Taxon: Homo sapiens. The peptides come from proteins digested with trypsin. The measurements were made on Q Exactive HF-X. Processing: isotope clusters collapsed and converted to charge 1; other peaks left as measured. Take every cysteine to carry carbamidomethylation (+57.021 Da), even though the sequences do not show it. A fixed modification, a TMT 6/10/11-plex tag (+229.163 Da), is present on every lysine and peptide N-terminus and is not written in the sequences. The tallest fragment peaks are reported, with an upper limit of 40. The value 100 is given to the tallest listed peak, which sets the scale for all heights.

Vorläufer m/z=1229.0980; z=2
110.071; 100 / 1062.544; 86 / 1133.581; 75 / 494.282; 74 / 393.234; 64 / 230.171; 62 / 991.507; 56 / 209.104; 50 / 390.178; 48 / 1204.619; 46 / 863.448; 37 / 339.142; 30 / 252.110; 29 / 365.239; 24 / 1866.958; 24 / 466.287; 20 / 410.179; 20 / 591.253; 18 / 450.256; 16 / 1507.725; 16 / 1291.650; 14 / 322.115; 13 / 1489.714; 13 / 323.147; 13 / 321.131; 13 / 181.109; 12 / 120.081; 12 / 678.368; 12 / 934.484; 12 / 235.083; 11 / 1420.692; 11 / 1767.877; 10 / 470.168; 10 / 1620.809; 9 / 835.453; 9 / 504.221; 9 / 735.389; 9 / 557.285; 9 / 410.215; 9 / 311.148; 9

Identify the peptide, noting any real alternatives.
1) YTPSGQAGAAASESLFVSNHAY | 99%

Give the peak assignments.
390.178 [y3], 504.221 [y4], 591.253 [y5], 393.234 [b1], 494.282 [b2], 678.368 [b4], 735.389 [b5], 863.448 [b6], 934.484 [b7], 991.507 [b8], 1062.544 [b9], 1133.581 [b10], 1204.619 [b11], 1291.650 [b12], 1420.692 [b13], 1507.725 [b14], 1620.809 [b15], 1767.877 [b16], 1866.958 [b17], 1489.714 [b14-H2O], 365.239 [a1], 466.287 [a2], 835.453 [a6], 181.109 [internal HA-CO], 209.104 [internal HA], 252.110 [internal NH], 321.131 [internal SNH-H2O], 323.147 [internal NHA], 339.142 [internal SNH], 410.179 [internal SNHA], 110.071 [imm. H], 120.081 [imm. F], 230.171 [whole tag]